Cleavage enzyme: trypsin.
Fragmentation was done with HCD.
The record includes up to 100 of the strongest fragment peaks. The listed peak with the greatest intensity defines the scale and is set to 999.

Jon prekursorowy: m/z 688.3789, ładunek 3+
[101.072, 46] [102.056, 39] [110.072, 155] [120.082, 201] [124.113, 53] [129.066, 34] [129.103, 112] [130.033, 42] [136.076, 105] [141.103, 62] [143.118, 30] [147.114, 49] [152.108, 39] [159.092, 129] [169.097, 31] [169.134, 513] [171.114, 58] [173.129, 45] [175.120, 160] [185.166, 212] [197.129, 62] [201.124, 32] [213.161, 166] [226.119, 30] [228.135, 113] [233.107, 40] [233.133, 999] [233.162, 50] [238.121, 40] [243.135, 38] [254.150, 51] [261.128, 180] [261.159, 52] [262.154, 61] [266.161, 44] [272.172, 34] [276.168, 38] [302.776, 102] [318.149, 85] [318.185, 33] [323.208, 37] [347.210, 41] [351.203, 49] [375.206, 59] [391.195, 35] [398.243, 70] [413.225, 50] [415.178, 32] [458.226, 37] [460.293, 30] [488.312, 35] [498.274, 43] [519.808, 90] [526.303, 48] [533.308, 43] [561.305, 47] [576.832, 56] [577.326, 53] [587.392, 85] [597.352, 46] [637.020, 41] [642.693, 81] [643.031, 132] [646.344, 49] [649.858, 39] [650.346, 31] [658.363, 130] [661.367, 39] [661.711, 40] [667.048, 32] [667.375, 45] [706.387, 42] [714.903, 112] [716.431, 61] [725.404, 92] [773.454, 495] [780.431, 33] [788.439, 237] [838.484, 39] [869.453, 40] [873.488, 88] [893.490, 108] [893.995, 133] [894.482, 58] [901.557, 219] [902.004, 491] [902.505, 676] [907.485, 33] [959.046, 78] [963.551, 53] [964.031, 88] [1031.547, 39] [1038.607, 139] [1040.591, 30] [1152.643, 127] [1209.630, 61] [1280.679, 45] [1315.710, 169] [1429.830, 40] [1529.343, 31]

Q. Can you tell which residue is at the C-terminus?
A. Arginine, written R.

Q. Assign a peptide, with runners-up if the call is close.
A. M(+15.99)IGGLFIYNHKGEVLISR (99%)

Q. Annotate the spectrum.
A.
233.133: a2
902.505: y16++ isotope
773.454: y7
902.004: y16++
788.439: y13++
901.557: y8
185.166: internal VL-CO
120.082: imm. F
261.128: b2
1315.710: y11
213.161: internal VL
175.120: y1
110.072: imm. H
1038.607: y9
893.995: y16-NH3++ isotope
658.363: y11++
1152.643: y10
228.135: internal IGG
714.903: y12++
893.490: y16-NH3++
136.076: imm. Y
519.808: y9++
873.488: y15++
587.392: y5
318.149: b3
197.129: b2-CH4SO
716.431: y6
262.154: y2
375.206: internal GGLF
171.114: internal IG
576.832: y10++
261.159: internal LF
254.150: b3-CH4SO
173.129: internal IS-CO
266.161: internal HK
706.387: y12-NH3++
102.056: imm. E
649.858: y11-NH3++
318.185: internal GLF
201.124: internal IS
667.048: precursor-CH4SO+++
143.118: internal IG-CO

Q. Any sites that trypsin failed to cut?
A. 1; cleavage was missed after K11.

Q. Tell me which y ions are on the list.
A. y1, y2, y5, y6, y7, y8, y9, y10, y11, y12, y13, y15 and y16.

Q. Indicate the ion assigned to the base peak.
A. m/z 233.133 corresponds to a2, i.e. the first 2 residues (MI), charge 1+, minus CO.

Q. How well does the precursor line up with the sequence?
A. That is an error of +5.6 ppm, since the calculated m/z is 688.3751.